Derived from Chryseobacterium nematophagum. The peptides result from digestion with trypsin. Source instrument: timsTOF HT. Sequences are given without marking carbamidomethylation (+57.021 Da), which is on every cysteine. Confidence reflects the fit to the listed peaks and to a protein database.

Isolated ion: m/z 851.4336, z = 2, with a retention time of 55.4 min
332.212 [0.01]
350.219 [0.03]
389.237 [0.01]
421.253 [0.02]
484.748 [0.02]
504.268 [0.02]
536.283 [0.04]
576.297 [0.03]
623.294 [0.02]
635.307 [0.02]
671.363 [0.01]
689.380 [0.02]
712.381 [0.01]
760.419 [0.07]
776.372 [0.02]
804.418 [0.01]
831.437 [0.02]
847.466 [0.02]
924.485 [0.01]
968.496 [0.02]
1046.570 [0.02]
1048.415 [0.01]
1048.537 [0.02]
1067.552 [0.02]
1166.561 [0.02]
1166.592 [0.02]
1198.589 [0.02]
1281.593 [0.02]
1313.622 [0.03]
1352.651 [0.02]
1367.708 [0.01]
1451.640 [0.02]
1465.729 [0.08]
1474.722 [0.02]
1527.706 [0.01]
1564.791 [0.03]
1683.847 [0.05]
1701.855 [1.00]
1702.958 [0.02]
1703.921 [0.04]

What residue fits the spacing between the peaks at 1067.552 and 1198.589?
Peak-to-peak difference 131.037; matches methionine (M), residue mass 131.040.

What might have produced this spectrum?
1. HVLADGFDLVMDIEK (near certain, 99%)

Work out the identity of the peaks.
389.237,y3
504.268,y4
635.307,y5
847.466,y7
1166.561,y10
1281.593,y11
1352.651,y12
1465.729,y13
1564.791,y14
350.219,b3
421.253,b4
536.283,b5
968.496,b9
484.748,b9++
1067.552,b10
1198.589,b11
1313.622,b12
332.212,b3-H2O
1701.855,prec

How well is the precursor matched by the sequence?
The theoretical value, m/z 851.4295, yields a relative error of +4.9 ppm.

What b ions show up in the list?
b3, b4, b5, b9, b10, b11 and b12.

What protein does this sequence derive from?
L-lysine-epsilon aminotransferase (D1632_10560, A0A3M7LD68), residues 19 to 33; it is shared, with other genes numbering 1.

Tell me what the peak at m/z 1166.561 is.
At m/z 1166.561 the ion is y10, which denotes the last 10 residues (GFDLVMDIEK), charge 1+.